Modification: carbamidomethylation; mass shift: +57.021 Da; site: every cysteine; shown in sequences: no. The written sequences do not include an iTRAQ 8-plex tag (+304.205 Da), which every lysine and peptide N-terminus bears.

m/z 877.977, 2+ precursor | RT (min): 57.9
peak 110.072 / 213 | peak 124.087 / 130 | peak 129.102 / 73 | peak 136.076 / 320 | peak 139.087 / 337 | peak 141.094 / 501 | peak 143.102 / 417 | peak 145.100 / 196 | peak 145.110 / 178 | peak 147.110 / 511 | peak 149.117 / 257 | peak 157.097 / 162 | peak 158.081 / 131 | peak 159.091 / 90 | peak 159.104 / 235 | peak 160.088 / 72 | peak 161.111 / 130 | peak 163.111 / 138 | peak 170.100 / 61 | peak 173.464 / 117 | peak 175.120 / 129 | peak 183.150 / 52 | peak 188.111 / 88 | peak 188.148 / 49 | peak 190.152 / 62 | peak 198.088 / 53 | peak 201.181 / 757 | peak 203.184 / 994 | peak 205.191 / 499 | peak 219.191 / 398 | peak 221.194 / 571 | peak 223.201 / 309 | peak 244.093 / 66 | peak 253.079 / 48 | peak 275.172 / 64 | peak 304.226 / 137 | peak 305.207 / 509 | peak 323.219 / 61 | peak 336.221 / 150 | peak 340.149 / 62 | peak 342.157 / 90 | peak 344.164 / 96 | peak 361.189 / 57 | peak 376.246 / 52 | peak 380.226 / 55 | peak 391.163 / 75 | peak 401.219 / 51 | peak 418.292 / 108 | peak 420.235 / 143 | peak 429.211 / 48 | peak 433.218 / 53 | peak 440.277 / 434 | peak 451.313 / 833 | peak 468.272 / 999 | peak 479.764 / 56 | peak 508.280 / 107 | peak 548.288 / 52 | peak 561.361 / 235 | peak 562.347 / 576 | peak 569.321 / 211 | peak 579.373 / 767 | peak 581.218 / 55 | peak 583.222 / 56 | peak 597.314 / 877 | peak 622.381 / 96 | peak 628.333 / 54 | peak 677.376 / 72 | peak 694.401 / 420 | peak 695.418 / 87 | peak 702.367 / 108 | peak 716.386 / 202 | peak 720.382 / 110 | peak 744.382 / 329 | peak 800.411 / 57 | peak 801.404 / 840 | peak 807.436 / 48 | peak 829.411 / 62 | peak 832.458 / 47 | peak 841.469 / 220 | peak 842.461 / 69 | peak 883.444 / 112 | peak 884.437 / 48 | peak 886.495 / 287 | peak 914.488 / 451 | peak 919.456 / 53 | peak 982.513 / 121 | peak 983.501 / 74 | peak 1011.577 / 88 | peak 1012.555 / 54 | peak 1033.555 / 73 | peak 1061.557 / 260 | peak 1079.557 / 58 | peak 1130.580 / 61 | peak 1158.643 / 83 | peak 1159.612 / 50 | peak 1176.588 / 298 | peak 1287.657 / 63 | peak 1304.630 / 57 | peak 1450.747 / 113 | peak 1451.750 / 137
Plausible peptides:
#1 YEFGIFN(deam)QK | confident
PTMs: deamidation on N7; Calculated monoisotopic mass: 1753.9500 Da; Explained intensity: 43%; Cleavages seen: 8 of 8; Observed mass: 1753.939 Da; Order taken from the database: none
Peak identities: 451.313 y(1), 579.373 y(2), 694.401 y(3), 841.469 y(4), 1011.577 y(6), 1158.643 y(7), 468.272 b(1), 597.314 b(2), 744.382 b(3), 801.404 b(4), 914.488 b(5), 1061.557 b(6), 1176.588 b(7), 1304.630 b(8), 561.361 y(2)-H2O, 562.347 y(2)-NH3, 677.376 y(3)-NH3, 440.277 a(1), 569.321 a(2), 716.386 a(3), 886.495 a(5), 1033.555 a(6), 244.093 int(N(deam)Q), 136.076 Imm-Y

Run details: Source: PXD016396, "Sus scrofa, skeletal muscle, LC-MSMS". The material is from Sus scrofa domesticus. The sample: run type: fraction series; strain: Duroc x Landrace x Large White crossbred; material: longissimus dorsi skeletal muscle; multiplexed diets: control (1.31% lysine), lysine deficiency (0.83% lysine), lysine rescue, pooled reference; fraction: 14. The digest was prepared with trypsin. Fragmentation was carried out by HCD, with Orbitrap Fusion as the instrument.